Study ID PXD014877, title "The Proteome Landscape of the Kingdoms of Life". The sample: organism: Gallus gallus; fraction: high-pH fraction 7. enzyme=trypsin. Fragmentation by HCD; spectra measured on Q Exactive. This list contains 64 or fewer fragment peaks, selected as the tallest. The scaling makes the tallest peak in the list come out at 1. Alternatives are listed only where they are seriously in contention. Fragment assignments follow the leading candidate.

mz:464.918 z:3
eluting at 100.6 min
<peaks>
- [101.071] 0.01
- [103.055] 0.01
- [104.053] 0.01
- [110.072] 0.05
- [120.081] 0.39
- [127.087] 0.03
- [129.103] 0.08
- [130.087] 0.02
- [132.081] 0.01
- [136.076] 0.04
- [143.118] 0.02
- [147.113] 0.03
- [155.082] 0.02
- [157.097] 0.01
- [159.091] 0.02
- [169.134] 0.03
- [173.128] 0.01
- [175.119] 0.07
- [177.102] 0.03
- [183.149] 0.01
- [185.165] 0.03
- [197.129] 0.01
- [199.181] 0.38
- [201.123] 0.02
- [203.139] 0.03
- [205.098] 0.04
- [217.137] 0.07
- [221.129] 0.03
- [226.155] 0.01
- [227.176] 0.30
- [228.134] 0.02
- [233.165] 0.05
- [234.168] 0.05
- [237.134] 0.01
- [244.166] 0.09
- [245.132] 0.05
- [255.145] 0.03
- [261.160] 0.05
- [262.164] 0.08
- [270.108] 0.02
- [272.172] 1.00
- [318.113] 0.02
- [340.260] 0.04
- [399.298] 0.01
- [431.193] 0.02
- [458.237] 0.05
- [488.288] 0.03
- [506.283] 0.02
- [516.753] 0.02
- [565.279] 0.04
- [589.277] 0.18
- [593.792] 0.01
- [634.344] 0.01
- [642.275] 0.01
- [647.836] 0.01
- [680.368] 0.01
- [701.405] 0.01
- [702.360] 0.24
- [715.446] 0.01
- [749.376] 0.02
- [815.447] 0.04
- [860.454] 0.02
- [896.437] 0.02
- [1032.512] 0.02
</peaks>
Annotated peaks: 175.12 [y1]; 272.17 [y2]; 506.28 [y4]; 634.34 [y5]; 749.38 [y6]; 896.44 [y7]; 157.10 [b2]; 255.15 [y2-NH3]; 245.13 [y4-NH3^2]; 129.10 [a2]; 228.13 [internal-VQ]; 233.17 [internal-LF-CO]; 261.16 [internal-LF]; 488.29 [internal-VQLF]; 101.07 [Q immonium]; 110.07 [H immonium]; 120.08 [F immonium]
Best hit: GVVQLFDQPHPR
Assignment confidence: confident, 99%
PTMs: none | Chemical formula: C63H97N19O17 | Backbone bonds with an ion: 7 of 11 | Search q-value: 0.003 | From protein: WD repeat-containing protein 81 (WDR81, A0A8V1ANI3) | Protein's organism: Gallus gallus | Precursor neutral mass: 1391.732 Da